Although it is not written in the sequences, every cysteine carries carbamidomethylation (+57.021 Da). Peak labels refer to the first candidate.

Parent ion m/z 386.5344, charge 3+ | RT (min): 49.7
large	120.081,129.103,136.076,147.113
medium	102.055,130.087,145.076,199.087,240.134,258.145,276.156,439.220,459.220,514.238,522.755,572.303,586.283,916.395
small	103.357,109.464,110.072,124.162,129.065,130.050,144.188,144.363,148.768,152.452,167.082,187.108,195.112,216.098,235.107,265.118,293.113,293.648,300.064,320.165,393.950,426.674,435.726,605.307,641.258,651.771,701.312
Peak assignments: 129.103 (y1-18) | 120.081 (immonium F) | 136.076 (immonium Y) | 147.113 (y1) | 439.220 (y3) | 130.087 (y1-17) | 522.755 (y8^2) | 258.145 (y2-18) | 276.156 (y2) | 102.055 (immonium E) | 586.283 (y4) | 572.303 (b5) | 459.220 (internal KSQD) | 514.238 (y8-17^2) | 916.395 (y7) | 293.113 (internal YE) | 265.118 (internal YE-28) | 701.312 (y5) | 293.648 (y4^2) | 216.098 (internal SQ)
Candidate sequences:
#1 IKSQDFYEK (99%)
Modifications: none | Chemical formula: C53H80N12O17 | Theoretical neutral mass: 1156.5764 Da | Precursor mass error: +4.3 ppm | Bonds covered: 7 of 8 | Residues whose order the peaks leave open: S3-Q4

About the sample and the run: The origin of the sample is Homo sapiens. Sample conditions: material: colorectal tissue, microdissected cells (FFPE); clinical group: cancer. Digestion was done with trypsin. Acquired with HCD fragmentation.